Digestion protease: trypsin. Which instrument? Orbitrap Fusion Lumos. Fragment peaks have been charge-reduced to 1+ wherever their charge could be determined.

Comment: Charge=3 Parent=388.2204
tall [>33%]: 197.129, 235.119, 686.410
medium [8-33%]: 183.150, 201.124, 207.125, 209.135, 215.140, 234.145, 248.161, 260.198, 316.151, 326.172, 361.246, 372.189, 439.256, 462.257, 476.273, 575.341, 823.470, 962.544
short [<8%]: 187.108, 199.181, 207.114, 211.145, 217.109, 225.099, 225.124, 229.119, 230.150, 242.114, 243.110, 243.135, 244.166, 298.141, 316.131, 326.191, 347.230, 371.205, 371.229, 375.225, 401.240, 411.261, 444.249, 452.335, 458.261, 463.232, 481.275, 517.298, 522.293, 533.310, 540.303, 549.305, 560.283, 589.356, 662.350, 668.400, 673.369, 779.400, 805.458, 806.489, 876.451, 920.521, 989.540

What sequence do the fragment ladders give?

Neutral mass 1161.639 Da (precursor m/z 388.2204, 3+).

y ladder as read from the C-terminus, with water plus a proton (19.018) as the base:
y2 248.161: +229.143 = tentatively K + T, order unknown
y3 361.246: +113.085 = L/I
y4 476.273: +115.027 = D
y5 589.356: +113.083 = L/I
y6 686.410: +97.054 = P
y7 823.470: +137.060 = H
y8 920.521: +97.051 = P
The last y ion falls 242.13 short of MH+, which corresponds to tentatively E + L/I, or K + N, order unknown

Reading, N- to C-terminus: {242.13}PHPLDL{229.143} (unresolved stretches are given as masses). Mass does not tell L from I, so L stands for either.

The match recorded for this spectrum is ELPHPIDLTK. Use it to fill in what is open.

EL weighs 242.127, for the gap of 242.13.
TK weighs 229.143, for the gap of 229.143.
Calculated mass 1161.639 Da; observed 1161.639 Da.

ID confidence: 0.99
Annotated peaks:
248.161 → y2
361.246 → y3
476.273 → y4
589.356 → y5
686.410 → y6
823.470 → y7
920.521 → y8
243.135 → b2
230.150 → y2-H2O
458.261 → y4-H2O
668.400 → y6-H2O
805.458 → y7-H2O
225.124 → b2-H2O
215.140 → a2
326.172 → internal PID
439.256 → internal PIDL
463.232 → internal HPID
540.303 → internal PIDLT
560.283 → internal PHPID
673.369 → internal PHPIDL